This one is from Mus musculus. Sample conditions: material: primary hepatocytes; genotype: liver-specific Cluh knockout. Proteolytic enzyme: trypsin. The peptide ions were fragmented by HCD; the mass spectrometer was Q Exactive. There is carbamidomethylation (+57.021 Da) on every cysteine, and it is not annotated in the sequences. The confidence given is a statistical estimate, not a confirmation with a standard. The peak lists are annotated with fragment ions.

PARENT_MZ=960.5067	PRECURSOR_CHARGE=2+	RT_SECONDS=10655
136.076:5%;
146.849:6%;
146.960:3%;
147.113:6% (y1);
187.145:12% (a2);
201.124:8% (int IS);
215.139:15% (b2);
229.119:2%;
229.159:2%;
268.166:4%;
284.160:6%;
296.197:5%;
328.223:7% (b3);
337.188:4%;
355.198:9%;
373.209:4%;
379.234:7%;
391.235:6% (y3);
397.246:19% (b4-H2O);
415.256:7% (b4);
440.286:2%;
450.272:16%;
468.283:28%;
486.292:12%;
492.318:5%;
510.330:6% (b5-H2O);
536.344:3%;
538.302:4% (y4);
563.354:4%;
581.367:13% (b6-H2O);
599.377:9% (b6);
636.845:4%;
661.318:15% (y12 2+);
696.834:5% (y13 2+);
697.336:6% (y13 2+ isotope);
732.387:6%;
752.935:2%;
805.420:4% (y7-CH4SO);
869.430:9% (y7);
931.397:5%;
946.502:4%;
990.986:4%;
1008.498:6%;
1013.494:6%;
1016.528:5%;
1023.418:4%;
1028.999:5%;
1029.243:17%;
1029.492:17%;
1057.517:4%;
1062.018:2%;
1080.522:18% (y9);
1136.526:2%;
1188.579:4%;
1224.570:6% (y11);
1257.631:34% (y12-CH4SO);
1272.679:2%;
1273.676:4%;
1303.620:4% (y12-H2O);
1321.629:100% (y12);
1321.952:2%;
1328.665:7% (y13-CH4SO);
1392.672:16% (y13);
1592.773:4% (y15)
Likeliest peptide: TLISLAPGSPNPSM(ox)FPFK
Assignment confidence: fairly high
Alternatives: nothing close
Theoretical neutral mass: 1918.9863 Da
Error: +6.5 ppm
Cleavages seen: 11 of 17
Precursor neutral mass: 1918.999 Da
Order not shown by the fragments: T1-L2, G8-S9, P10-N11, P12-M14, P16-F17